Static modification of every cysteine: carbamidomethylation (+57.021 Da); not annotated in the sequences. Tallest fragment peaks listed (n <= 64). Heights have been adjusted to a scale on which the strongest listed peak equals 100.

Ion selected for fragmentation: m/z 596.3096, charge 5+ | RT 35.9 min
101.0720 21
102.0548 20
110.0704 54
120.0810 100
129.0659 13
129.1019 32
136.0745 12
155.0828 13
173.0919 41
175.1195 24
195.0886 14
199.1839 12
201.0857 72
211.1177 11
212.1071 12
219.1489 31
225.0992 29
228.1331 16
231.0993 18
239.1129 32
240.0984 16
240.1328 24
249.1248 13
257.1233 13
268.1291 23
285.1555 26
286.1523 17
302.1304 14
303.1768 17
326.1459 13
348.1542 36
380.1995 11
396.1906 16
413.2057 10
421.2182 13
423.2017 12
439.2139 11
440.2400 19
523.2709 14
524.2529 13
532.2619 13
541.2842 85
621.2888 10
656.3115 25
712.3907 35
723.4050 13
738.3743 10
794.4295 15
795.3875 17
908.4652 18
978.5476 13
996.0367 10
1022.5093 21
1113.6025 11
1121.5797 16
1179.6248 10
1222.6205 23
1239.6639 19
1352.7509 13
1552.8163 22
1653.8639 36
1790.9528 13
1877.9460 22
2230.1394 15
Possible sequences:
  AEFVQGVQQLSHTEAITVNLRDTHGAR (near certain, 99%)
Modified residues: none; Monoisotopic mass: 2976.5166 Da; Error: -1.7 ppm; Share of listed intensity explained: 75%; Bond coverage: 15 of 26; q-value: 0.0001; Observed mass: 2976.512 Da; Order not fixed by the main ion series: A1-E2, V4-Q9, T17-R21, G25-A26
Labelled peaks: 175.12 y1, 303.18 y3, 440.24 y4, 541.28 y5, 656.31 y6, 1239.66 y11, 1352.75 y12, 712.39 y13++, 1552.82 y14, 1653.86 y15, 1790.95 y16, 1877.95 y17, 996.04 y18++, 201.09 b2, 348.15 b3, 286.15 y3-NH3, 423.20 y4-NH3, 212.11 y4-NH3++, 523.27 y5-H2O, 524.25 y5-NH3, 795.39 y7-NH3, 908.47 y8-NH3, 1022.51 y9-NH3, 1121.58 y10-NH3, 1222.62 y11-NH3, 2230.14 y20-NH3, 173.09 a2, 129.07 internal-GA, 195.09 internal-HG, 211.12 internal-HT-CO, 225.10 internal-SH, 228.13 internal-VQ, 231.10 internal-TE, 239.11 internal-HT, 257.12 internal-QQ, 285.16 internal-VQG, 326.15 internal-SHT, 101.07 imm. Q, 102.05 imm. E, 110.07 imm. H, 120.08 imm. F

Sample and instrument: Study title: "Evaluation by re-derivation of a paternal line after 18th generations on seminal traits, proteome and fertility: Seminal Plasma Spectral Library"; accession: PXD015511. The sample analysed here came from Oryctolagus cuniculus. The study asks whether 18 generations of selection for daily weight gain in a paternal rabbit line changed semen traits, the seminal plasma and sperm proteome, and fertility, by comparing two groups re-derived from vitrified embryos. These runs form a spectral library: a pool of seminal plasma from both groups, split into gel slices and run in data-dependent mode to support later SWATH quantification. Recorded for this sample: strain: paternal line R; material: seminal plasma; extract: 1D SDS-PAGE gel slices, in-gel trypsin digest. Proteins were proteolysed with trypsin. For these measurements the instrument was TripleTOF 5600.